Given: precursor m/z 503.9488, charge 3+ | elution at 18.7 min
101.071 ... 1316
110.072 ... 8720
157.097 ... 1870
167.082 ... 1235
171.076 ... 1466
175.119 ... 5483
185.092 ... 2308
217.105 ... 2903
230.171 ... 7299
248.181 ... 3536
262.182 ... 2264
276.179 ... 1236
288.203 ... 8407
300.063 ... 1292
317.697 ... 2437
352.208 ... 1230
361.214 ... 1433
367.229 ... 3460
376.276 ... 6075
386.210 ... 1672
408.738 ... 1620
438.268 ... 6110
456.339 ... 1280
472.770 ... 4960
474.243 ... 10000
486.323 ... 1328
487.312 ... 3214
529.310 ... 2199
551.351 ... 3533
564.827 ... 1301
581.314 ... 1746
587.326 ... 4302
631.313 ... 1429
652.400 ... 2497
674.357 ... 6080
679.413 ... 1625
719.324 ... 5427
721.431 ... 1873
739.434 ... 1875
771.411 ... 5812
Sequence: [TMT6plex]-HALTSPSLGGQGR (confident)
Modifications: a TMT 6/10/11-plex tag on the N-terminus
Theoretical neutral mass: 1508.8262 Da
Intensity explained: 59%
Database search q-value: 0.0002
Species: Rattus norvegicus
Measured neutral mass: 1508.825 Da
Residues whose order the peaks leave open: G9-G12
Peaks accounted for: 101.071 is immonium Q, 110.072 is immonium H, 157.097 is internal SP-CO, 167.082 is internal SP-H2O, 175.119 is y1, 185.092 is internal SP, 230.171 is tag ion, 276.179 is b3++, 317.697 is b4-H2O++, 361.214 is b5-H2O++, 367.229 is b1, 386.210 is y8++, 438.268 is b2, 474.243 is y5, 551.351 is b3, 587.326 is y6, 652.400 is b4, 674.357 is y7, 739.434 is b5, 771.411 is y8

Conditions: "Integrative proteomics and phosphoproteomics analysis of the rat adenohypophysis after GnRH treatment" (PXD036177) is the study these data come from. Sample organism: Rattus norvegicus. Sample conditions: material: adenohypophysis; multiplexed conditions: negative control and GnRH (gonadorelin) treated. Enzymatic digestion was performed using trypsin. The fragmentation method was HCD, and the measurements were made on Q Exactive HF.